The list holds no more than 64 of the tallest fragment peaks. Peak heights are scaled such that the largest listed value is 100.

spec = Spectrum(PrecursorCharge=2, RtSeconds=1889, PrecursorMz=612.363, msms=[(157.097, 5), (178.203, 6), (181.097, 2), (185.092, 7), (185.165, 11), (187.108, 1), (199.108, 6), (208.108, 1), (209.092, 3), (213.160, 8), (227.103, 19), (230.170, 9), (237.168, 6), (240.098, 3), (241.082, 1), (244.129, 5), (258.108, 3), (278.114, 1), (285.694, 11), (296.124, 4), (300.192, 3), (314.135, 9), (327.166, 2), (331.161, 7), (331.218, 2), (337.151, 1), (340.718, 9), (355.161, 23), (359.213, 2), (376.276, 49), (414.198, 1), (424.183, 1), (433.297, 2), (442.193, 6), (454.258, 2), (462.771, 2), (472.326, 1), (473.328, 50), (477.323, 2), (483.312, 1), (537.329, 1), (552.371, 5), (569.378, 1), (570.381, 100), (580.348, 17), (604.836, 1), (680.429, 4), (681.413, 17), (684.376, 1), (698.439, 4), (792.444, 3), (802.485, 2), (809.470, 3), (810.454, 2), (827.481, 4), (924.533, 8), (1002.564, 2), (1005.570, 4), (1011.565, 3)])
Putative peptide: LVSPEQPPK[+229.1629]
P(correct): 99%
Mods: a TMT 6/10/11-plex tag on K9; Calculated mass: 1222.7124 Da; Backbone bonds with an ion: 7 of 8; Taxon: Mus musculus
Peak identities: internal SP-CO = 157.10; internal SP = 185.09; a2 = 185.17; internal VS = 187.11; internal PE-CO = 199.11; internal PE-H2O = 209.09; b2 = 213.16; internal PE = 227.10; whole tag = 230.17; internal EQ-H2O = 240.10; internal EQ = 258.11; internal SPE-H2O = 296.12; b3 = 300.19; internal SPE = 314.14; internal PEQ-H2O = 337.15; internal PEQ = 355.16; y1 = 376.28; internal SPEQ = 442.19; y6-NH3++ = 454.26; y6++ = 462.77; y2 = 473.33; y3-H2O = 552.37; y3 = 570.38; y4-H2O = 680.43; y4-NH3 = 681.41; y4 = 698.44; y5-H2O = 809.47; y5-NH3 = 810.45; y5 = 827.48; y6 = 924.53; y7 = 1011.57

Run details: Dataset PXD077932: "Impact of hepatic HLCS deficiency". Sample: Mus musculus. Sample conditions: run type: fraction series; material: liver; genotype: Hlcs floxed; time: 24 h fasted; tmt mix: eGFP-injected control and iCre-injected Hlcs liver knockout; fraction: 20. The enzyme used for digestion was trypsin. The measurements used Orbitrap Fusion Lumos as the mass spectrometer and HCD for fragmentation.